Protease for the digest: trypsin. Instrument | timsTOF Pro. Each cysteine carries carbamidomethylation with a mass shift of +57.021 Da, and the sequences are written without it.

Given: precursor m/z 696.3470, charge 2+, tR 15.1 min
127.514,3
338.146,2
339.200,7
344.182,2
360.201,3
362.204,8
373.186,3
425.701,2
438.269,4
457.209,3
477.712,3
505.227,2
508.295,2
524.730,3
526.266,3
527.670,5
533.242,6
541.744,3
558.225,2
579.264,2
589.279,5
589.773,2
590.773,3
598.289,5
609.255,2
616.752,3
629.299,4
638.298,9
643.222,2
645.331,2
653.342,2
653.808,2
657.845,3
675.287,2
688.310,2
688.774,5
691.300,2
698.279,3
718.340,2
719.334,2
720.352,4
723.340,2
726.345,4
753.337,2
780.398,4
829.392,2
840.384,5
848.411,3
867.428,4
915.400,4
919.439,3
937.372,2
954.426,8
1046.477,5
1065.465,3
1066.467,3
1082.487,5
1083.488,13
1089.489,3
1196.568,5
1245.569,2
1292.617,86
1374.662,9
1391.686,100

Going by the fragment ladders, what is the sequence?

The precursor sits at m/z 696.3470 with charge 2+, so the neutral mass is 1390.679 Da.

The y ladder begins at 19.018 (water plus a proton) and is read from the C-terminus:
y? 362.204: +343.186 = a gap, not read here
y? 726.345: +364.141 = a gap, not read here
y? 840.384: +114.039 = N
y? 954.426: +114.042 = N
y? 1082.487: +128.061 = Q
y? 1292.617: +210.130 = perhaps L/I + P (order unknown)
Intact peptide (MH+) less the final y ion: 99.07 = V

b series | from N-terminus | start H+ (1.007):
b? 438.269: +437.262 = a gap, not read here
b? 780.398: +342.129 = a gap, not read here
b? 867.428: +87.030 = S
b? 1245.569: +378.141 = a gap, not read here
Interval from the last b ion to the full peptide (MH+ less H2O): 128.11 = K

The complement of y 726.345 lies 114.05 from b 780.398: N
The complement of y 362.204 lies 163.06 from b 867.428: Y
The complement of y 362.204 lies 215.08 from b 1245.569: perhaps N + T, or Q + S (order unknown)

Combined: V(210.130 Da)QNNNSY(215.08 Da)K. These steps give only the mass of each gap.

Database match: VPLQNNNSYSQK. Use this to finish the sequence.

PL weighs 210.137, for the gap of 210.130.
SQ weighs 215.091, for the gap of 215.08.
Calculated mass 1390.684 Da; observed 1390.679 Da.

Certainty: very strong, 99%
Fragment annotation: {"339.200": "int PLQ", "362.204": "y3", "438.269": "b4", "477.712": "y8++", "533.242": "y9-NH3++", "541.744": "y9++", "589.279": "y10-H2O++", "589.773": "y10-NH3++", "598.289": "y10++", "638.298": "y11-NH3++", "726.345": "y6", "780.398": "b7", "840.384": "y7", "867.428": "b8", "954.426": "y8", "1065.465": "y9-NH3", "1066.467": "y9-NH3 13C", "1082.487": "y9", "1245.569": "b11", "1292.617": "y11", "1391.686": "prec"}